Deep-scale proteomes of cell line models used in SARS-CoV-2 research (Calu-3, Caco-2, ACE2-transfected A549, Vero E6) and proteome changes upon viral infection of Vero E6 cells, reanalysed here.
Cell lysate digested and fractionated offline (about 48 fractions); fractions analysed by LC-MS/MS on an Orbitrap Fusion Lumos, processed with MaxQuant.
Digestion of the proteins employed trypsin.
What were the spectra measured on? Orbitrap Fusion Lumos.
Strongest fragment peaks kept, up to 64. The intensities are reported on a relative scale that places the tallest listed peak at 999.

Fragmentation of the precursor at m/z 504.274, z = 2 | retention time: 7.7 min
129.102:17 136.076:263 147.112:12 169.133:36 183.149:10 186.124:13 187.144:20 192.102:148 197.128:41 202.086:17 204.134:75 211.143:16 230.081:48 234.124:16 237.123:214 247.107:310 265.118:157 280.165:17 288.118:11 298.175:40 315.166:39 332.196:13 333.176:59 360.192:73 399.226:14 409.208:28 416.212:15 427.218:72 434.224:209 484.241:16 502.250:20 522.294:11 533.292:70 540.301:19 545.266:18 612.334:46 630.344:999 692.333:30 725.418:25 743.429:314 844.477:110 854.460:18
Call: YTLPVTEGK
Confidence in the match: 99%
Modified residues: none | Molecular formula: C46H74N10O15 | Bond coverage: 8 of 8 | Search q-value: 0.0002 | Residues the ladder does not order: none
Labelled peaks:
y1-H2O 129.10
immonium Y 136.08
y1 147.11
int PV-CO 169.13
int LP-CO 183.15
y2-H2O 186.12
int PV 197.13
y2 204.13
int LP 211.14
a2 237.12
b2-H2O 247.11
b2 265.12
int PVT-H2O 280.17
int TEG 288.12
int PVT 298.18
y3-H2O 315.17
y3 333.18
b3-H2O 360.19
y4-H2O 416.21
int PVTE 427.22
y4 434.22
int PVTEG 484.24
y5 533.29
y6-H2O 612.33
y6 630.34
y7-H2O 725.42
y7 743.43
y8 844.48